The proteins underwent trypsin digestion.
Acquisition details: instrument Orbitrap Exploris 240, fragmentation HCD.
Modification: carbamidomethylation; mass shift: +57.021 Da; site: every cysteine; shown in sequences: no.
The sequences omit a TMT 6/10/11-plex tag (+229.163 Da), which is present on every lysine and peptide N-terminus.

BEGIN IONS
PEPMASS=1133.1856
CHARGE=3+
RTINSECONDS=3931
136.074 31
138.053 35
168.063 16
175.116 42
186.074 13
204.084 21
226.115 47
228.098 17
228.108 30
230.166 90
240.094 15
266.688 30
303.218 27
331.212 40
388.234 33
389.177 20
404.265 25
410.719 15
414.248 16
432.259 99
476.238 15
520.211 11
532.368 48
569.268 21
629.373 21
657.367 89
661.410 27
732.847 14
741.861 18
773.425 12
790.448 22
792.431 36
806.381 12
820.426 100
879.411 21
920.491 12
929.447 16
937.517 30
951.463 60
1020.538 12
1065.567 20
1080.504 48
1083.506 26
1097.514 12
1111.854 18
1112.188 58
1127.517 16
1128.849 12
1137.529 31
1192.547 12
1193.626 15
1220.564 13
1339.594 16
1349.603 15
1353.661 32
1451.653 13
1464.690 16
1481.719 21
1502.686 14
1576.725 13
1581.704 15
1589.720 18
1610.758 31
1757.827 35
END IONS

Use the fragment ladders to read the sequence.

From precursor m/z 1133.1856 and charge 3+, the neutral mass comes to 3396.535 Da.

From the C-terminus, the y series, with water plus one proton (19.018) as its origin:
y1 175.116: +156.098 = R
y2 532.368: +357.252 = K(+229.16)
y3 661.410: +129.042 = E
y4 790.448: +129.038 = E
y5 937.517: +147.069 = F
y6 1065.567: +128.050 = Q
y7 1193.626: +128.059 = Q
y8 1353.661: +160.035 = C(+57.02)
y9 1481.719: +128.058 = Q
y10 1610.758: +129.039 = E
y11 1757.827: +147.069 = F
From the last y ion to the intact peptide (MH+): 1639.72 = a gap of unknown composition

b ladder as read from the N-terminus, with a proton (1.007) as the base:
b1 331.212: +330.205 = T with the terminal +229.16
b2 432.259: +101.047 = T
b4 657.367: +225.108 = maybe P + Q; order not shown
b5 820.426: +163.059 = Y
b6 951.463: +131.037 = M
b7 1080.504: +129.041 = E
b8 1137.529: +57.025 = G

Across the two ladders, b 1137.529 to the complement of y 1757.827: 503.19 = a gap of unknown composition

Together the steps give TT[225.108]YMEG[503.19]FEQCQQFEEKR, with each open stretch written as its mass.

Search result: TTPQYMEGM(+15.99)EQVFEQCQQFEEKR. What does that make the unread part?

PQ accounts for the 225.108 gap (calc. 225.111).
M(+15.99)EQV accounts for the 503.19 gap (calc. 503.205).
Total: 3396.583 Da calculated, 3396.535 Da from the precursor.

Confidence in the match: very strong
Peak assignments: 136.074 [Y immonium], 175.116 [y1], 226.115 [PQ internal], 230.166 [whole tag], 266.688 [y2++], 303.218 [a1], 331.212 [b1], 389.177 [PQY internal], 404.265 [a2], 414.248 [b2-H2O], 432.259 [b2], 520.211 [PQYM internal], 532.368 [y2], 629.373 [a4], 657.367 [b4], 661.410 [y3], 732.847 [y9-NH3++], 773.425 [y4-NH3], 790.448 [y4], 792.431 [a5], 820.426 [b5], 879.411 [y11++], 920.491 [y5-NH3], 937.517 [y5], 951.463 [b6], 1065.567 [y6], 1080.504 [b7], 1111.854 [p-CH4SO+++], 1112.188 [p-CH4SO+++ isotope], 1127.517 [p-NH3+++], 1137.529 [b8], 1193.626 [y7], 1220.564 [b9-CH4SO], 1349.603 [b10-CH4SO], 1353.661 [y8], 1464.690 [y9-NH3], 1481.719 [y9], 1576.725 [b12-CH4SO], 1610.758 [y10], 1757.827 [y11]